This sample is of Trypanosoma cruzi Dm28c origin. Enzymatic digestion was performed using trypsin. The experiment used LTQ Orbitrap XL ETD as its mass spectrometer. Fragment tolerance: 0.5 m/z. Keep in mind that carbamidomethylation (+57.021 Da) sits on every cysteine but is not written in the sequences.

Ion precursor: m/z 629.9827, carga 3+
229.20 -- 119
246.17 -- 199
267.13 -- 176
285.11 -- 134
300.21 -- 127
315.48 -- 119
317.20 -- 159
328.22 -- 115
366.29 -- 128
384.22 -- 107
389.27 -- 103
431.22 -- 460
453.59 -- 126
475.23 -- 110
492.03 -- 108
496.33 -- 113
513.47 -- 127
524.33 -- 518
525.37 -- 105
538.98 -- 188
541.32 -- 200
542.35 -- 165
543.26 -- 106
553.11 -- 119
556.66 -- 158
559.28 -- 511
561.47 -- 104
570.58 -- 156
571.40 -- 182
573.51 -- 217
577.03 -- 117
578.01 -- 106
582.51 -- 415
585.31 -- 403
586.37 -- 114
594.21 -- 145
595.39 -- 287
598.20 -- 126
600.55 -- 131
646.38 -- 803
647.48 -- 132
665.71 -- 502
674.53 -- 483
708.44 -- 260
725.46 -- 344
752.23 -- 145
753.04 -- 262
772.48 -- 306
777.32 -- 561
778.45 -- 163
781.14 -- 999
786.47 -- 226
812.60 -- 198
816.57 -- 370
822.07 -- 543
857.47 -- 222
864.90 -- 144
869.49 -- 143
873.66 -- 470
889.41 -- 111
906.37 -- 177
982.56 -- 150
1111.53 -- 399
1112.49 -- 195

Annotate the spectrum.
246.17 (y2); 317.20 (y3); 431.22 (y4); 559.28 (y5); 646.38 (y6); 777.32 (y7); 389.27 (y7(2+)); 906.37 (y8); 538.98 (y10(2+)); 582.51 (y11(2+)); 674.53 (y13(2+)); 781.14 (y16(2+)); 816.57 (y17(2+)); 873.66 (y18(2+)); 328.22 (b4); 541.32 (b7); 725.46 (b9); 869.49 (b11); 982.56 (b12); 492.03 (b12(2+)); 1111.53 (b13); 665.71 (b15(2+)); 786.47 (b17(2+)); 822.07 (b18(2+)); 857.47 (b19(2+)); 889.41 (y8-NH3); 229.20 (a3 or y2-NH3); 300.21 (y3-NH3 or a4); 647.48 (y6 iso1); 778.45 (y7 iso1); 1112.49 (b13 iso1)

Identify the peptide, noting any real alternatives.
AANAGGVAISGLEMSQNAAR (0.99)